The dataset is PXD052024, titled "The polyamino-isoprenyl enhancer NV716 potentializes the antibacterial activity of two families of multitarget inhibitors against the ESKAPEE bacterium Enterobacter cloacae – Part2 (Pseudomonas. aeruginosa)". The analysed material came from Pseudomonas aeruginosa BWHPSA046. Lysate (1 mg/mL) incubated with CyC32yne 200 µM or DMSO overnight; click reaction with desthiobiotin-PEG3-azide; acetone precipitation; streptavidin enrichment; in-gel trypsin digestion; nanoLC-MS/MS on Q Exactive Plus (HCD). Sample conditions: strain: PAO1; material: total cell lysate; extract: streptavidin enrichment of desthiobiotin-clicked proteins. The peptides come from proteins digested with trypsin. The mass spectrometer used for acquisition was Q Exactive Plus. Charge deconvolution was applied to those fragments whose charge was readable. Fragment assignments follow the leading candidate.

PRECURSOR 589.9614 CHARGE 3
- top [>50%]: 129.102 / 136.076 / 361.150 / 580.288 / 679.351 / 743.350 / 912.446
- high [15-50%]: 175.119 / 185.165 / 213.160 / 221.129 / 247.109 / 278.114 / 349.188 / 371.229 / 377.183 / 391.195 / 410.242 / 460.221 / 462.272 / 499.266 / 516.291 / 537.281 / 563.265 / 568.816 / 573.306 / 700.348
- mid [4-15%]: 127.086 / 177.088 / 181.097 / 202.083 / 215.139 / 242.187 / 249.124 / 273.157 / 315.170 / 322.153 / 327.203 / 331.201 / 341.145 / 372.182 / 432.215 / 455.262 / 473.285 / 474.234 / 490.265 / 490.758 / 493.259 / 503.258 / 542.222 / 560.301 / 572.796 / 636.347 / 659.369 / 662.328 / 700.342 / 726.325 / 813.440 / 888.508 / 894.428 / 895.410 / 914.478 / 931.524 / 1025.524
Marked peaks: {"175.119": "y1 +R", "322.153": "y2 +M[Oxidation]", "493.259": "y3 +K[Carbamyl]", "580.288": "y4 +S", "743.350": "y5 +Y", "372.182": "y5 2+", "242.187": "b2 +LK", "371.229": "b3 +E", "912.446": "b8", "1025.524": "b9 +I", "516.291": "y4-CH4SO", "563.265": "y4-NH3", "679.351": "y5-CH4SO", "726.325": "y5-NH3", "391.195": "b7-NH3 2+", "894.428": "b8-H2O", "895.410": "b8-NH3", "341.145": "internal PEN", "542.222": "internal PENSN", "136.076": "imm(Y)"}
First choice: LKEPENSNIYSK[Carbamyl]M[Oxidation]R (probable)
Modifications: carbamylation on K12 and oxidation on M13
Elemental formula: C74H122N22O26S
Calculated mass: 1766.8621 Da
Precursor mass error: +0.1 ppm
Cleavages seen: 8 of 13
Neutral mass: 1766.862 Da
Order not fixed by the main ion series: L1-K2, P4-N8